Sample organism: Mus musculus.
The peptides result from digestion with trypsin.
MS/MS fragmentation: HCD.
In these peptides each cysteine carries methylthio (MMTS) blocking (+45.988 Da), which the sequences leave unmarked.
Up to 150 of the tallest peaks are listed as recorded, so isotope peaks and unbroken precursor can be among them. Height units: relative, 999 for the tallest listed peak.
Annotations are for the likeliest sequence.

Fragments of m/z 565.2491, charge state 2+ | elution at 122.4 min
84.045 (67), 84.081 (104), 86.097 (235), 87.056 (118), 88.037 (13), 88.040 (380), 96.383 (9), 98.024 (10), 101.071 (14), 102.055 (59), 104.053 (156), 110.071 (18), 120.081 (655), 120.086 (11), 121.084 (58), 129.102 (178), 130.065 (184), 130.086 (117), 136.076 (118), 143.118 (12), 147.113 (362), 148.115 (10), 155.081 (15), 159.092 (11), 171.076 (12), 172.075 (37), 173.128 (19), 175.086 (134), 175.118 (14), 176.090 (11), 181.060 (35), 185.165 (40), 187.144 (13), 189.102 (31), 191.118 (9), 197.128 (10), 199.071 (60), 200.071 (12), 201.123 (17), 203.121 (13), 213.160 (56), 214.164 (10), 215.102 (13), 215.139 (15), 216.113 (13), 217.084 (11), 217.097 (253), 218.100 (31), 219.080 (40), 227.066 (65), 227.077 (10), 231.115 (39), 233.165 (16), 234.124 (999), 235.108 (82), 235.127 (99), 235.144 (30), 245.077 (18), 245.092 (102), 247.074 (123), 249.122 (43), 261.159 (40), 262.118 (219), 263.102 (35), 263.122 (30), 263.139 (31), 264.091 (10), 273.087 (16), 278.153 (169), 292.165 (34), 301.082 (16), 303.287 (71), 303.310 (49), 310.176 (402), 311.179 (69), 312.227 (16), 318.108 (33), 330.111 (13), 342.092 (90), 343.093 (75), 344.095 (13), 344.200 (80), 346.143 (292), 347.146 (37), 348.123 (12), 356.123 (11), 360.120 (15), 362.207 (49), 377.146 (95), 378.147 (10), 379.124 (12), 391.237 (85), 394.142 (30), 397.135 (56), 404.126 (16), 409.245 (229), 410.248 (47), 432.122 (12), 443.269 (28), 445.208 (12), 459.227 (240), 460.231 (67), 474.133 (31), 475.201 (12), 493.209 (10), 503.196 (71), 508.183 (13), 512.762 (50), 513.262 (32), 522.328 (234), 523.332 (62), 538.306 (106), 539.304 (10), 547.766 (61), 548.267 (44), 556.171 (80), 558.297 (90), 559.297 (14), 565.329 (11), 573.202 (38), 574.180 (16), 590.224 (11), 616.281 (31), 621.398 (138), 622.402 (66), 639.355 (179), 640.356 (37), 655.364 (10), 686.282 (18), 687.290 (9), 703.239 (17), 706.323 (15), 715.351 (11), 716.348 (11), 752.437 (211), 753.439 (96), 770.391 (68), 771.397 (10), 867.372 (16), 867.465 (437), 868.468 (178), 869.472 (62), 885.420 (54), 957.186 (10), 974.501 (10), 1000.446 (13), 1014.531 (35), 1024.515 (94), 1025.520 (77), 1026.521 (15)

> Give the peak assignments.
120.081 F immonium
88.040 D immonium
147.113 y1
86.097 L/I immonium
639.355 y5
129.102 y1-H2O
278.153 y2
104.053 M immonium
130.086 y1-NH3
538.306 y4
84.081 K-NH3 immonium
342.092 b3-H2O
391.237 y3
770.391 y6
84.045 E-H2O immonium
227.066 b2-H2O
102.055 a1
121.084 F immonium M+1
885.420 y7
362.207 int(TFL)
640.356 y5 M+1
245.077 b2
574.180 b5-H2O
330.111 int(DMT-H2O)
1000.446 y8
348.123 int(DMT)
217.084 a2
771.397 y6 M+1
539.304 y4 M+1
148.115 y1 M+1

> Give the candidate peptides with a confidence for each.
EDDMTFLMK - 99%
Likely co-fragmented peptide: NFDMVIVYK/2 at m/z 564.79, with b2 262.118, y2 310.176, b3 377.146, y3 409.245, b4 508.183, y4 522.328, y5 621.398, y6 752.437, y7 867.465, y8 1014.531